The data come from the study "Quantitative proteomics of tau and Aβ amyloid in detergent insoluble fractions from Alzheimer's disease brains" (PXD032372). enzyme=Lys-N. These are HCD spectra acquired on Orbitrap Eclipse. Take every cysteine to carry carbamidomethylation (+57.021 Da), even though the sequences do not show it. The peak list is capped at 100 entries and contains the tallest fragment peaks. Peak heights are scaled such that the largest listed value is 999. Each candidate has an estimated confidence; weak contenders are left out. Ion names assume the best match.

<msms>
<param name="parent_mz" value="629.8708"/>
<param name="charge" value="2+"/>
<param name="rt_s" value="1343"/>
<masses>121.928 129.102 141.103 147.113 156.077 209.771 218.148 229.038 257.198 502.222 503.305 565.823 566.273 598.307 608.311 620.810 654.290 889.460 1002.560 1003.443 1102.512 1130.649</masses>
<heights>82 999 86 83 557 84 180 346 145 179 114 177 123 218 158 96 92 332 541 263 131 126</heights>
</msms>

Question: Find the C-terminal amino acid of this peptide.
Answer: Lysine, symbol K.

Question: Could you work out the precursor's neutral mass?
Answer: 1257.727 Da; that is (m/z − 1.00728) times 2.

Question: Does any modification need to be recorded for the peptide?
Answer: Nope.

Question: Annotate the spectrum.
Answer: y1 147.113; y2 218.148; y8 889.460; y9 1002.560; y10 1130.649; y10^2 565.823; b2 257.198; y1-H2O 129.102

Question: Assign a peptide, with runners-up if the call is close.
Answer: KKIEQELTAAK
Match confidence: high, 99%

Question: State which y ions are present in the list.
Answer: y1, y2, y8, y9 and y10.

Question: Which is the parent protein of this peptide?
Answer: Charged multivesicular body protein 4b (CHMP4B, Q9H444), residues 45 to 55.